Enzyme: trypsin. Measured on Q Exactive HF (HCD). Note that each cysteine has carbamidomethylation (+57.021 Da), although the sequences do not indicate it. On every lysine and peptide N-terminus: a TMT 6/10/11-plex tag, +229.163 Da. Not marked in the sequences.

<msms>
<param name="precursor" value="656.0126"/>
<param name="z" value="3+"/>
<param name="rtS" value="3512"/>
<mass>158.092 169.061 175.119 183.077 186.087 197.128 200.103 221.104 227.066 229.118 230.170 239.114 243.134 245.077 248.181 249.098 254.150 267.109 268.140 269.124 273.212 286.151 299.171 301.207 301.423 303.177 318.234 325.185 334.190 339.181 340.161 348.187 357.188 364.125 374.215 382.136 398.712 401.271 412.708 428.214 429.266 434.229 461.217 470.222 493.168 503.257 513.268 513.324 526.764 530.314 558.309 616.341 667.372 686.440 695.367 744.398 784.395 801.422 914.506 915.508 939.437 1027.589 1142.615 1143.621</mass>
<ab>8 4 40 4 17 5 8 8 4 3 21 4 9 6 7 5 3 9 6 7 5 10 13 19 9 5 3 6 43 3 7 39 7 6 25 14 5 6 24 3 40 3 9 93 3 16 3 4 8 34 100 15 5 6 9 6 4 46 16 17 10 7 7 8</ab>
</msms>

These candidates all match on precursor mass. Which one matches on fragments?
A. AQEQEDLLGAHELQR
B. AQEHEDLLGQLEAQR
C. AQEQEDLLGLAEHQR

Candidate B, AQEHEDLLGQLEAQR.

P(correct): 0.99
Peak labels: {"y1-NH3+": 158.092, "y1+": 175.119, "int. GQ": 186.087, "int. AQ": 200.103, "int. ED-H2O": 227.066, "int. DL": 229.118, "whole tag": 230.170, "int. EH-CO": 239.114, "int. LE": 243.134, "int. ED": 245.077, "int. EH-H2O": 249.098, "int. EH": 267.109, "a1+": 273.212, "y2-NH3+": 286.151, "int. LGQ": 299.171, "b1+": 301.207, "y2+": 303.177, "b4-H2O++": 339.181, "b4++": 348.187, "y3-NH3+": 357.188, "int. HED-H2O": 364.125, "y3+": 374.215, "int. HED": 382.136, "a2+": 401.271, "b5++": 412.708, "int. GQLE": 428.214, "b2+": 429.266, "b6-H2O++": 461.217, "b6++": 470.222, "y4+": 503.257, "b7++": 526.764, "a3+": 530.314, "b3+": 558.309, "y5+": 616.341, "a4+": 667.372, "b4+": 695.367, "y6+": 744.398, "y7-NH3+": 784.395, "y7+": 801.422, "y8+": 914.506, "y8+ M+1": 915.508, "b6+": 939.437, "y9+": 1027.589, "y10+": 1142.615, "y10+ M+1": 1143.621}